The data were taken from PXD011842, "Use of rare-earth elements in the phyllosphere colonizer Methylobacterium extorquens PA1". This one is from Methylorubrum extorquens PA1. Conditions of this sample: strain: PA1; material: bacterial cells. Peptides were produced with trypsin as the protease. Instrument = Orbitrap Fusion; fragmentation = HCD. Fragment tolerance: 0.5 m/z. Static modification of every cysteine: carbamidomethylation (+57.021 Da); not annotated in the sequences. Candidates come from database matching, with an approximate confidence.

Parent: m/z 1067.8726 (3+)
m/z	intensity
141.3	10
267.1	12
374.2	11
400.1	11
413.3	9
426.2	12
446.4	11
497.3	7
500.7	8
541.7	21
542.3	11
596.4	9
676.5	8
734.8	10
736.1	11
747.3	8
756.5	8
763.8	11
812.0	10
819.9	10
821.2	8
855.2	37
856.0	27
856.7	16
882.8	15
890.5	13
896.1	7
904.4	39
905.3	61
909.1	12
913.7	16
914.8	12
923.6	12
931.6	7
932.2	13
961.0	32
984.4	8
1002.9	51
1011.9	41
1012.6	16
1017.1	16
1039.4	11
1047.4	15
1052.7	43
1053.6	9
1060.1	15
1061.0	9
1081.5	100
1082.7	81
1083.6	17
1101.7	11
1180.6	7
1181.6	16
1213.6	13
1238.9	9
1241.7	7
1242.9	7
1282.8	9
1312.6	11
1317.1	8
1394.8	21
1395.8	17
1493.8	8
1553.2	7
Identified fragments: [(374.2, "y3 +AQR"), (913.7, "y7"), (984.4, "y8 +A"), (1081.5, "y9 +P"), (541.7, "y9++"), (1180.6, "y10 +V"), (1394.8, "y12 +IT"), (1493.8, "y13 +V"), (1213.6, "y22++"), (819.9, "b15++"), (855.2, "b16++ +A"), (904.4, "b17++ +V"), (961.0, "b18++ +I"), (1011.9, "b19++ +T"), (1002.9, "b19-H2O++"), (914.8, "y7 M+1"), (1082.7, "y9 M+1"), (1395.8, "y12 M+1")]
Top hit: MKETAESHLGQPVTQAVITVPAYFNDAQR (probable, 90%)
PTMs: none
Formula: C140H221N39O45S
Calculated monoisotopic mass: 3200.5924 Da
Error: +1.1 ppm
Explained intensity: 47%
Backbone bonds with an ion: 10 of 28
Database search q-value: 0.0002
Protein's organism: Methylorubrum extorquens
Observed mass: 3200.596 Da
Stretches of unproven order: M1-S7, H8-Q15, Y23-D26, A27-R29